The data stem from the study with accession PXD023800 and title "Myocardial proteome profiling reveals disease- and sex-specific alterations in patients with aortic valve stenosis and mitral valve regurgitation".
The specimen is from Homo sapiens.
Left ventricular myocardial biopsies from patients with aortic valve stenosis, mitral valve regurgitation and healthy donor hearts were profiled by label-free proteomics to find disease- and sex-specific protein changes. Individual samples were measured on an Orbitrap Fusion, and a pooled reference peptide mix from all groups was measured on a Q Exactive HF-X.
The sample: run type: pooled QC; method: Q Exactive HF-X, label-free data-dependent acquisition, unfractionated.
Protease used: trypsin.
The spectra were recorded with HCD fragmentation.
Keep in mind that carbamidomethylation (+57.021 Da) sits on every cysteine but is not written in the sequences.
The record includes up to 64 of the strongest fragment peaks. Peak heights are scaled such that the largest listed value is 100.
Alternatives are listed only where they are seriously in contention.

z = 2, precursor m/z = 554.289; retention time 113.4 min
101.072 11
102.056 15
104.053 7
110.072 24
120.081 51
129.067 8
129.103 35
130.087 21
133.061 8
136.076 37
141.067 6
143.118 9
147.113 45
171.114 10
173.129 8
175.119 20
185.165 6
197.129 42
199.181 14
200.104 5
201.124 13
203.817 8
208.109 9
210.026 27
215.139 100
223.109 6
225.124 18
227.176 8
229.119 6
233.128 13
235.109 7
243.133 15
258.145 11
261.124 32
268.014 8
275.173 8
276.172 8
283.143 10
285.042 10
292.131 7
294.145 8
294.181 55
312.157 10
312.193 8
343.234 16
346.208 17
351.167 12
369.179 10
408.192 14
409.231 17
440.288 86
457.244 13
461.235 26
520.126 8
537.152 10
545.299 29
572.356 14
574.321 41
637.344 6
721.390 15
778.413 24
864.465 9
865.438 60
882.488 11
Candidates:
- ELSGFLDAQK | 0.99
Share of listed intensity explained: 44%; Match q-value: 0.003; Source protein: Protein S100-A1 (S100A1, P23297); Protein positions: 41-50; Neutral mass: 1106.563 Da; Peptide ends: one end was not made by the enzyme; Order taken from the database: E1-L2
Peak assignments:
215.139 → a2
865.438 → y8
120.081 → immonium F
147.113 → y1
574.321 → y5
129.103 → y1-H2O
461.235 → y4
778.413 → y7
130.087 → y1-NH3
225.124 → b2-H2O
346.208 → y3
243.133 → b2
102.056 → a1
721.390 → y6
258.145 → y2-NH3
101.072 → immonium Q
312.157 → b3-H2O
369.179 → b4-H2O
275.173 → y2
292.131 → internal-SGF